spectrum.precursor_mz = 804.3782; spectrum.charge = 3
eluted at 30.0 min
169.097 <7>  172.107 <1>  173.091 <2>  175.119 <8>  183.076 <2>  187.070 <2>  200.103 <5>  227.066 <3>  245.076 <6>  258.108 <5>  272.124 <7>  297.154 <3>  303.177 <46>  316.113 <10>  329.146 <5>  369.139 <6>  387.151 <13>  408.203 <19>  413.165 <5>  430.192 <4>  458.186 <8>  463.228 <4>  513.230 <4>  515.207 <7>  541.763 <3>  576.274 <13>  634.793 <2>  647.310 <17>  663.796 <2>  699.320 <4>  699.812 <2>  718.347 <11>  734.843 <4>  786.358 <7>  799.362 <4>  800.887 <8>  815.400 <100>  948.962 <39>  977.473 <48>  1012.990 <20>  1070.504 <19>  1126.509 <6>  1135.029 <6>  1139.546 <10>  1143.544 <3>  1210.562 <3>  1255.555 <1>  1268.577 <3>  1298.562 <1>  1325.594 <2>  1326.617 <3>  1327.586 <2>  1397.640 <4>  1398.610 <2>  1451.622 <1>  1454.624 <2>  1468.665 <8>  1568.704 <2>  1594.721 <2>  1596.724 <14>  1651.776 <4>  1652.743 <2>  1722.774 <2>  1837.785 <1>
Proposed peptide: AAEDAGPAQTRAEEAQPAAGTDQR (confidence 0.99)
Mods: none | Molecular formula: C96H155N33O40 | Theoretical neutral mass: 2410.1109 Da | Bonds covered: 16 of 23 | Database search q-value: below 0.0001 | Protein match: RRM domain-containing protein (Hnrnpll, Q3UXJ3) | Taxon: Mus musculus | Neutral mass: 2410.113 Da
Explained peaks:
169.097 <7>[PA internal]  172.107 <1>[AQ-CO internal]  173.091 <2>[unknown]  175.119 <8>[y(1)]  183.076 <2>[unknown]  187.070 <2>[DA internal]  200.103 <5>[AQ internal]  227.066 <3>[ED-H2O internal]  245.076 <6>[ED internal]  258.108 <5>[unknown]  272.124 <7>[b(3)]  297.154 <3>[PAQ internal]  303.177 <46>[y(2)]  316.113 <10>[AED internal]  329.146 <5>[EAQ internal]  369.139 <6>[b(4)-H2O]  387.151 <13>[b(4)]  408.203 <19>[y(8)²⁺]  413.165 <5>[unknown]  430.192 <4>[a(5)]  458.186 <8>[b(5)]  463.228 <4>[y(9)-H2O²⁺]  513.230 <4>[PAAGTD internal]  515.207 <7>[b(6)]  541.763 <3>[unknown]  576.274 <13>[y(5)]  634.793 <2>[b(13)²⁺]  647.310 <17>[y(6)]  663.796 <2>[y(13)-NH3²⁺]  699.320 <4>[b(14)²⁺]  699.812 <2>[unknown]  718.347 <11>[y(7)]  734.843 <4>[b(15)²⁺]  786.358 <7>[unknown]  799.362 <4>[unknown]  800.887 <8>[y(15)²⁺]  815.400 <100>[y(8)]  948.962 <39>[y(18)²⁺]  977.473 <48>[y(19)²⁺]  1012.990 <20>[y(20)²⁺]  1070.504 <19>[y(21)²⁺]  1126.509 <6>[y(11)-NH3]  1135.029 <6>[y(22)²⁺]  1139.546 <10>[b(12)]  1143.544 <3>[y(11)]  1210.562 <3>[unknown]  1255.555 <1>[y(12)-NH3]  1268.577 <3>[b(13)]  1298.562 <1>[unknown]  1325.594 <2>[unknown]  1326.617 <3>[unknown]  1327.586 <2>[unknown]  1397.640 <4>[b(14)]  1398.610 <2>[unknown]  1451.622 <1>[unknown]  1454.624 <2>[unknown]  1468.665 <8>[b(15)]  1568.704 <2>[unknown]  1594.721 <2>[unknown]  1596.724 <14>[b(16)]  1651.776 <4>[unknown]  1652.743 <2>[unknown]  1722.774 <2>[unknown]  1837.785 <1>[unknown]

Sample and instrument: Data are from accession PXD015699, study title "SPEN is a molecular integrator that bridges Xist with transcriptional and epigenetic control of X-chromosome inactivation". The sample is from Mus musculus. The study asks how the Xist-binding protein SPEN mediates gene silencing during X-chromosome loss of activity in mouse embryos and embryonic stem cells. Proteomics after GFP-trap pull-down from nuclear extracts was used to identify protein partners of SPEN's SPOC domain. Sample conditions: material: nuclear extract; extract: GFP-trap immunoprecipitate. Digest: trypsin. Recorded with HCD fragmentation (instrument: Q Exactive HF-X).